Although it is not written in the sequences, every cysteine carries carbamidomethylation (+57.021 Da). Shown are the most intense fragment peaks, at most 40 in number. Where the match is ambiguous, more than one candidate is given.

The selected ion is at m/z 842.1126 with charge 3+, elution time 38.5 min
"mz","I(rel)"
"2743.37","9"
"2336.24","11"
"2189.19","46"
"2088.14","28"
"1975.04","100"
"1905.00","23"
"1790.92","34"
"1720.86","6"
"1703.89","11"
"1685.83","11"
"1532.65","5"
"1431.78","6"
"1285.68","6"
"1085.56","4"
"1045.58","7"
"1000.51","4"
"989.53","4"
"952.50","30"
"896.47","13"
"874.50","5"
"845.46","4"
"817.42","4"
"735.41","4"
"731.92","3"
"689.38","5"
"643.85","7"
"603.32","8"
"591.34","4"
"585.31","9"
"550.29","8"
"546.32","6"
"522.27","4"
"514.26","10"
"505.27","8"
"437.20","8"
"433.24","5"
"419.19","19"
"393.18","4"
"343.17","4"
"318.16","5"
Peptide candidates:
1) STFTLAISAYALSLGDKTHPQFR, probability 0.99
Molecular formula: C115H178N30O34
Calculated mass: 2523.3122 Da
Mass error: +1.5 ppm
Protein: Complement C5 (C5, P01031)
Position in protein: 1184-1206
Species: Homo sapiens
Precursor neutral mass: 2523.316 Da
Cleavage: one end was not made by the enzyme
Fragment assignments: y18 (1975.04); y20 (2189.19); y16 (1790.92); y17++ (952.50); y19 (2088.14); b4-H2O (419.19); y7-NH3 (896.47); y15 (1703.89); y21 (2336.24); b5 (550.29); b6-H2O (603.32); b4 (437.20); y11 (1285.68); FTLA internal (433.24); y9 (1085.56); SAYA internal (393.18); y13++ (735.41); b19++ (989.53)

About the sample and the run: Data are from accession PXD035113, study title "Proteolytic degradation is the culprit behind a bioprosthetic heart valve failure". The sample is from Homo sapiens. The study asks which factors drive structural valve deterioration of bioprosthetic heart valves fixed with ethylene glycol diglycidyl ether (EGDE) instead of glutaraldehyde. Proteomes of EGDE-treated bioprosthetic valves explanted because of structural valve deterioration were compared with native aortic valves excised for calcific aortic valve disease. Digestion enzyme: trypsin. Data acquired on maXis.